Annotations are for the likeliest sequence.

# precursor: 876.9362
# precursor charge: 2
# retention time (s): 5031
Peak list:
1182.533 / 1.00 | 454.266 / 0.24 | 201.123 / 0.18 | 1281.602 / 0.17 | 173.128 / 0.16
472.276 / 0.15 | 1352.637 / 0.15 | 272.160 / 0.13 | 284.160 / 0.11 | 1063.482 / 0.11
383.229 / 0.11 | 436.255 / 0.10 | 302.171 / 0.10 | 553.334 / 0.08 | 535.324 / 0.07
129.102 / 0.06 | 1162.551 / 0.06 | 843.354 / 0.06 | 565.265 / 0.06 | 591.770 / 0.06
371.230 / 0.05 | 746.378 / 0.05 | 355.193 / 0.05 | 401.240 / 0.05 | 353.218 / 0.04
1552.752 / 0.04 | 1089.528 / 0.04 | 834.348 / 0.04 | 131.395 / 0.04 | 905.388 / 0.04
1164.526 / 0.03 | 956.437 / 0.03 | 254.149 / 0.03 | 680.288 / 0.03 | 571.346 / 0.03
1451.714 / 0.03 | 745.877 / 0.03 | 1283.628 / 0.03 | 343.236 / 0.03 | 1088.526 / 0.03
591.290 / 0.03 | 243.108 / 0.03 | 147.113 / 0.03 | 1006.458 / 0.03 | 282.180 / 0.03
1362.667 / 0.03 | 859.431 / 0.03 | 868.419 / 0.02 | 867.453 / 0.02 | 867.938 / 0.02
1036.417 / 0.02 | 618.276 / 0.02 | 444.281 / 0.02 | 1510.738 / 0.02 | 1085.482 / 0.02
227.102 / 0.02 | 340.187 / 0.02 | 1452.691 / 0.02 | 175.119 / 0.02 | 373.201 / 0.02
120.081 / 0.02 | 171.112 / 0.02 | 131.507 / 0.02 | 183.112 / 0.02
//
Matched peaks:
y1 +K 147.113
y5 565.265
y6 +D 680.288
y7 +Y 843.354
y8 +I 956.437
y9 +E 1085.482
y10 +P 1182.533
y10 2+ 591.770
y11 +V 1281.602
y12 +A 1352.637
y13 +V 1451.714
y14 +T 1552.752
b2 +TV 201.123
b3 +T 302.171
b4 +V 401.240
b5 +A 472.276
b6 +V 571.346
y1-H2O 129.102
y10-H2O 1164.526
b2-H2O 183.112
b3-H2O 284.160
b4-H2O 383.229
b5-H2O 454.266
b6-H2O 553.334
a2 173.128
a5 444.281
p-H2O 2+ 867.938
p-NH3 2+ 868.419
int. VA 171.112
int. PE 227.102
int. TVA-H2O 254.149
int. TVA 272.160
int. PEI 340.187
int. VTVA 371.230
int. PEIYD 618.276
First choice: TVTVAVPEIYDTDAMK
Posterior probability: 0.99
PTMs: none
Explained intensity: 75%
Residues whose order the peaks leave open: T1-V2, T12-M15

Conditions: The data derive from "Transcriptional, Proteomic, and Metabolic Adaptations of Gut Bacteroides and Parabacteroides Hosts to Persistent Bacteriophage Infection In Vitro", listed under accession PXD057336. Digested with trypsin. Spectra were acquired by HCD fragmentation; the instrument was Orbitrap Exploris 480.